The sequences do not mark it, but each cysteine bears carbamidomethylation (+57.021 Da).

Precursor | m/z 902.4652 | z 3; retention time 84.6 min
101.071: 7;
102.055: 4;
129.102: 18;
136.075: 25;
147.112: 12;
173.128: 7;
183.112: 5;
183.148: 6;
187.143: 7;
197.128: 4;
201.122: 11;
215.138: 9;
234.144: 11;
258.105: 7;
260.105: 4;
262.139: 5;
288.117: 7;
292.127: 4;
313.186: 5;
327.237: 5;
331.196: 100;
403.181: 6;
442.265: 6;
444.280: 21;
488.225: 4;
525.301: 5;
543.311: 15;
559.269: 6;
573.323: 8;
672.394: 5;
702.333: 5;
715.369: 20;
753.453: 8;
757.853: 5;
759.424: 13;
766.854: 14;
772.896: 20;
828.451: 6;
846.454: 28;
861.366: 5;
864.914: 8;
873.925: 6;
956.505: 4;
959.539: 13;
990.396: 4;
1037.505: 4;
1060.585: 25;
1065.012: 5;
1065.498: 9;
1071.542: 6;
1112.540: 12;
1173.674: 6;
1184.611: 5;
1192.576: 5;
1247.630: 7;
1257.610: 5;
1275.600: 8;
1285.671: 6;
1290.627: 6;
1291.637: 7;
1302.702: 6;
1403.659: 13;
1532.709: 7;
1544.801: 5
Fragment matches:
m/z 147.112: y_1
m/z 234.144: y_2
m/z 331.196: y_3
m/z 444.280: y_4
m/z 573.323: y_5
m/z 672.394: y_6
m/z 759.424: y_7
m/z 846.454: y_8
m/z 959.539: y_9
m/z 1060.585: y_10
m/z 1173.674: y_11
m/z 1302.702: y_12
m/z 327.237: b_3
m/z 442.265: b_4
m/z 543.311: b_5
m/z 753.453: b_7
m/z 1112.540: b_10
m/z 1275.600: b_11
m/z 1403.659: b_12
m/z 702.333: b_12++
m/z 1532.709: b_13
m/z 766.854: b_13++
m/z 873.925: b_15++
m/z 129.102: y_1-H2O
m/z 313.186: y_3-H2O
m/z 828.451: y_8-H2O
m/z 1285.671: y_12-NH3
m/z 525.301: b_5-H2O
m/z 1257.610: b_11-H2O
m/z 757.853: b_13-H2O++
m/z 864.914: b_15-H2O++
m/z 173.128: internal LS-CO
m/z 183.112: internal LS-H2O
m/z 187.143: internal IT-CO
m/z 197.128: internal IT-H2O
m/z 201.122: internal LS
m/z 215.138: internal IT
m/z 258.105: internal QE
m/z 292.127: internal YQ
m/z 403.181: internal SSVE
m/z 101.071: Imm-Q
m/z 102.055: Imm-E
m/z 136.075: Imm-Y
Candidates, best first:
1. KVVDTPIEDDYQEITLSSVEIPSK: secure, 99%
Precursor error: +1.6 ppm
Intensity explained: 78%
Bond coverage: 18 of 23
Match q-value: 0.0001
From protein: Uncharacterized protein (AXG93_2381s1380, A0A176VQ56)
Species: Marchantia polymorpha

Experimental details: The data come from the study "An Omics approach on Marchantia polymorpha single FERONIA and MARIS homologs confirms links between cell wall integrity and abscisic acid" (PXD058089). Species: Marchantia polymorpha. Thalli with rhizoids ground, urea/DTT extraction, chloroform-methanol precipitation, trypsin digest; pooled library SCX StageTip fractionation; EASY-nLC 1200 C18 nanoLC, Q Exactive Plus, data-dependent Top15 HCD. Conditions of this sample: run type: fraction series; material: thallus with rhizoids; pooled conditions: Tak-1, Tak-2, Mpfer-1, Mpmri-1; extract: strong cation exchange fractionation; fraction: SCX fraction 6. Enzyme: trypsin. Data were collected with HCD fragmentation on Q Exactive Plus.